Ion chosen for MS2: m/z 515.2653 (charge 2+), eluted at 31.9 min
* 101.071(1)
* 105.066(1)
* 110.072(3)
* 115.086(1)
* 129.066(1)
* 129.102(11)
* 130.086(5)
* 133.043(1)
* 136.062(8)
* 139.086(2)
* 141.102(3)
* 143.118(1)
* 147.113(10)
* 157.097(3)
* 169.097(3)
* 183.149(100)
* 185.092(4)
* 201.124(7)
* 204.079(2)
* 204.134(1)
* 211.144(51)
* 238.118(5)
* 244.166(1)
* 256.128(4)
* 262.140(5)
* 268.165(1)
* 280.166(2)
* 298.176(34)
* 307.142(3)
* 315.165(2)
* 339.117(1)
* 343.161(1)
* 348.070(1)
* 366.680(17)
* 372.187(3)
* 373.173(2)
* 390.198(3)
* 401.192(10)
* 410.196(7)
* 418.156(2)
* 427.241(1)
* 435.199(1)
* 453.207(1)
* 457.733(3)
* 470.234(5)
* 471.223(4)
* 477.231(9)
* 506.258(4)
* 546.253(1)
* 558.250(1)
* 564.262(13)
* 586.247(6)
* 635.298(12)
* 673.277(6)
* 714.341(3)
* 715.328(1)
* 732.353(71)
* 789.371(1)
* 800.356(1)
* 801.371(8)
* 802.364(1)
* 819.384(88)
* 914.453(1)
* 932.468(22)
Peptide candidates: {"PLSPASSQDK": "99%"}
Mods: none; Calculated mass: 1028.5138 Da; Bonds covered: 9 of 9; Source protein: Signal-transducing adaptor protein 2 (STAP2, Q9UGK3); Location: 287-296; Taxon: Homo sapiens; Residues the ladder does not order: none
Ions assigned: 101.07 [imm Q]; 129.10 [y1-H2O]; 130.09 [y1-NH3]; 141.10 [int PA-CO]; 147.11 [y1]; 157.10 [int SP-CO]; 169.10 [int PA]; 183.15 [a2]; 185.09 [int SP]; 201.12 [int LS]; 211.14 [b2]; 238.12 [int SPA-H2O]; 256.13 [int SPA]; 262.14 [y2]; 280.17 [b3-H2O]; 298.18 [b3]; 343.16 [int SPAS]; 366.68 [y7²⁺]; 372.19 [y3-H2O]; 373.17 [y3-NH3]; 390.20 [y3]; 401.19 [y8-H2O²⁺]; 410.20 [y8²⁺]; 418.16 [int SSQD]; 457.73 [y9-H2O²⁺]; 471.22 [int PASSQ]; 477.23 [y4]; 506.26 [prec-H2O²⁺]; 546.25 [y5-H2O]; 564.26 [y5]; 586.25 [int PASSQD]; 635.30 [y6]; 714.34 [y7-H2O]; 715.33 [y7-NH3]; 732.35 [y7]; 801.37 [y8-H2O]; 802.36 [y8-NH3]; 819.38 [y8]; 914.45 [y9-H2O]; 932.47 [y9]

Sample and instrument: The sample analysed here came from Homo sapiens. Experimental condition: material: colorectal tissue, microdissected cells (FFPE); clinical group: normal mucosa. Protein digestion was performed with trypsin. Fragmentation = HCD.